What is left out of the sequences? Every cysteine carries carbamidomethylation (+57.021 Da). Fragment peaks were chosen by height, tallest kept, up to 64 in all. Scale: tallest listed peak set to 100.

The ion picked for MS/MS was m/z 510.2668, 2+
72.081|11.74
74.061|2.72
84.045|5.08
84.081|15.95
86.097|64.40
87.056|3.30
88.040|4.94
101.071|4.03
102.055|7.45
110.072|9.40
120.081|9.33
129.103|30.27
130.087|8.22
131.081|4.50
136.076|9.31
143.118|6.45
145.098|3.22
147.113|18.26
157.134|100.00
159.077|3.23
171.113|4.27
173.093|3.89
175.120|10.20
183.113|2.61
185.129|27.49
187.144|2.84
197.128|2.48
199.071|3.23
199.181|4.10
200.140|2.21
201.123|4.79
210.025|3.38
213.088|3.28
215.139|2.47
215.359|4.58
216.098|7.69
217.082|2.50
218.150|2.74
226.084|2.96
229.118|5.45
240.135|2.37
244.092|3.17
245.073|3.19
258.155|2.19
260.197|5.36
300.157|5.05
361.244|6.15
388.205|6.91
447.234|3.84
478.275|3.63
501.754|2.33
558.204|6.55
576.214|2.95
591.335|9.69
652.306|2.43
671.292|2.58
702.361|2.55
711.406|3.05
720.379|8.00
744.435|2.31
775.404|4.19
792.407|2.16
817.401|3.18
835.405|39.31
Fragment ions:
imm(T) 74.061
imm(E-H2O) 84.045
imm(K-NH3) 84.081
imm(L/I) 86.097
imm(D) 88.040
imm(E) 102.055
y1-H2O 129.103
y1-NH3 130.087
y1 147.113
a2 157.134
b2 185.129
TI-CO internal 187.144
TI-H2O internal 197.128
LD-CO internal 201.123
TI internal 215.139
LD internal 229.118
y2 260.197
b3 300.157
y3 361.244
precursor-NH3^2 501.754
y5 591.335
y6-H2O 702.361
y6 720.379
y7-H2O 817.401
y7 835.405
Possible identities:
1. ALDETETIK | 99%
PTMs: none; Theoretical neutral mass: 1018.5183 Da; Bond coverage: 6 of 8; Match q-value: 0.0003; Protein match: Uncharacterized protein (Esi_0083_0067, D7G7I4); Position in protein: 62-70; Order taken from the database: A1-L2, T5-E6

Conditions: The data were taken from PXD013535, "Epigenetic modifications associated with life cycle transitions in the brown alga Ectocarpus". Derived from Ectocarpus siliculosus. Sample details: strain: Ec32; material: histones from isolated nuclei; extract: acid-extracted histones, SDS-PAGE gel band, protease digest. The enzyme used for digestion was trypsin. The instrument in this experiment was Q Exactive HF-X; ions were fragmented by HCD.